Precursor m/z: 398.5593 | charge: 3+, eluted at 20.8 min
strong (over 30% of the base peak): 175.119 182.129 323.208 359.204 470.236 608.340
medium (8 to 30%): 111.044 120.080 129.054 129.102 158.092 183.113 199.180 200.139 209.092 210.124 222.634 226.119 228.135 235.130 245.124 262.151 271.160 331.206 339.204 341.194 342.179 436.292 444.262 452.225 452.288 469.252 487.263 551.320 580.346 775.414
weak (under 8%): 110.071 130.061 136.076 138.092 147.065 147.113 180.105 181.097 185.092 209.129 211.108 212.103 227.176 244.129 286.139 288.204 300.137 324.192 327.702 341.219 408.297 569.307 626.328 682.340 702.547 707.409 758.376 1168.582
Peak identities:
* 175.119 = y1 +R
* 262.151 = y2 +S
* 359.204 = y3 +P
* 180.105 = y3^2
* 487.263 = y4 +Q
* 211.108 = b2 +[-17.0265]-QV
* 324.192 = b3 +L
* 551.320 = b5 +LN
* 608.340 = b6 +G
* 707.409 = b7 +V
* 158.092 = y1-NH3
* 245.124 = y2-NH3
* 341.194 = y3-H2O
* 342.179 = y3-NH3
* 469.252 = y4-H2O
* 470.236 = y4-NH3
* 235.130 = y4-H2O^2
* 569.307 = y5-NH3
* 626.328 = y6-NH3
* 183.113 = a2
* 580.346 = a6
* 185.092 = internal-PS
* 199.180 = internal-LL-CO
* 200.139 = internal-LN-CO
* 226.119 = internal-QP
* 227.176 = internal-LL
* 228.135 = internal-LN
* 341.219 = internal-LLN
Candidate peptides: {"[-17.0265]-QVLLNGVQPSR": "secure"}
Molecular formula: C52H88N16O16 | Calculated monoisotopic mass: 1192.6564 Da | Mass error: -0.3 ppm | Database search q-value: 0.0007 | Protein's organism: Bos taurus | Measured neutral mass: 1192.656 Da | Order taken from the database: Q1-V2, L4-N5

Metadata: The peptides result from digestion with trypsin. Recorded on Q Exactive.